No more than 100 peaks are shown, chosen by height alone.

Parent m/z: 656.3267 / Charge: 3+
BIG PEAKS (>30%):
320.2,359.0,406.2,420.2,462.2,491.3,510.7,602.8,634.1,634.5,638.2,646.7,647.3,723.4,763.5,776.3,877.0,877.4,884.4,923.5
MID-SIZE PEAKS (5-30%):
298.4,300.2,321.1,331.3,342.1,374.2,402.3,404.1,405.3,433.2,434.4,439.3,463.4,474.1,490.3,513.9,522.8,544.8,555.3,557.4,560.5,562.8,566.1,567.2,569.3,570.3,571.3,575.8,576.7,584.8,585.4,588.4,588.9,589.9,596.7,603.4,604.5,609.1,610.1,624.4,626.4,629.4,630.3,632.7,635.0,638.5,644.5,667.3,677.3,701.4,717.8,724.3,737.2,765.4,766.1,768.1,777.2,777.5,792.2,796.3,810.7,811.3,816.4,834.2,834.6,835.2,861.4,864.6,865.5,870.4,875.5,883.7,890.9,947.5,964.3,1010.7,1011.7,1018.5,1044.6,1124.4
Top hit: WIEHPEMPLAETLAMAK, probability 0.99
Modifications: none
Theoretical neutral mass: 1965.9692 Da
Share of listed intensity explained: 22%
Backbone bonds with an ion: 10 of 16
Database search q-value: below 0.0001
Organism: Prymnesium parvum
Order taken from the database: W1-I2, E3-H4, P5-E6, L9-A10, A14-M15, A16-K17
Assignments: b7 (923.5), y7 (763.5), b8++ (510.7), y4 (420.2), y6 (634.5), b10++ (602.8), b7++ (462.2), b12++ (717.8), y8 or y15++ (834.6), b15++ (875.5), b2 (300.2), y10++ (522.8), y13++ (701.4), y9 (947.5), y10 (1044.6), y11++ (588.4)

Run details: The sample originates from Prymnesium parvum. The sample: strain: 12B1; material: lyophilized cell pellet; extract: tryptic peptides (urea/SDS lysate). For digestion, trypsin was used. Peptides were fragmented with CID and the spectra were recorded on Orbitrap Fusion. The fragment scans are low resolution (about ±0.5 m/z).